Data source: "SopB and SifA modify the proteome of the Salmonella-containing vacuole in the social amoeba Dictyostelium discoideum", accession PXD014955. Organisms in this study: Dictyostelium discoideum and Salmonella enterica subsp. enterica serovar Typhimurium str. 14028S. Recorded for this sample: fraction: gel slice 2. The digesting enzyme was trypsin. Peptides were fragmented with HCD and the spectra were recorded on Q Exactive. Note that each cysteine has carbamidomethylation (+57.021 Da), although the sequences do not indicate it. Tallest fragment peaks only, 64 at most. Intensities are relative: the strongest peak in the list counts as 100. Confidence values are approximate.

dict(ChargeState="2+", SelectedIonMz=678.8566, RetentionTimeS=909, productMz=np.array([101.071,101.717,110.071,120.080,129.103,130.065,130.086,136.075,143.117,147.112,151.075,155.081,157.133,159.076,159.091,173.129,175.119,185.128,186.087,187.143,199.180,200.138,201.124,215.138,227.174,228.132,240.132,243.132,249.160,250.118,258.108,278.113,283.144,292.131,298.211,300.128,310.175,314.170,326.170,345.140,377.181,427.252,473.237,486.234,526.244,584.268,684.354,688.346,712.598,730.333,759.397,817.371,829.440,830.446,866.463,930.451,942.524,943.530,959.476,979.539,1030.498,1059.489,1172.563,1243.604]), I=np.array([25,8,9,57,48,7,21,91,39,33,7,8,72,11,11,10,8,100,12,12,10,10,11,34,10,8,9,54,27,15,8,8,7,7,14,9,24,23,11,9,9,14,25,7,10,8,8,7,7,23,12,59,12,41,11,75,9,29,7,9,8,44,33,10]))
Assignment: LALELSEQYYK
Match confidence: 99%
Competing matches: none in contention
PTMs: none
Calculated monoisotopic mass: 1355.6973 Da
Mass error: +1.0 ppm
Bonds covered: 9 of 10
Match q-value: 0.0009
From protein: DUF1683 family protein (DDB_G0287157, Q54KR2)
Order not shown by the fragments: E7-Q8
Ions assigned:
- 185.128: b2
- 136.075: immonium Y
- 930.451: y7
- 157.133: a2
- 817.371: y6
- 243.132: internal LE
- 129.103: y1-H2O
- 1059.489: y8
- 215.138: internal LE-CO
- 147.112: y1
- 1172.563: y9
- 101.071: immonium Q
- 473.237: y3
- 310.175: y2
- 730.333: y5
- 314.170: internal ALE
- 130.086: y1-NH3
- 298.211: b3
- 427.252: b4
- 866.463: b8-H2O
- 201.124: internal LS
- 1243.604: y10
- 173.129: internal LS-CO
- 345.140: internal SEQ
- 258.108: internal EQ
- 1030.498: b9-NH3
- 584.268: y4-NH3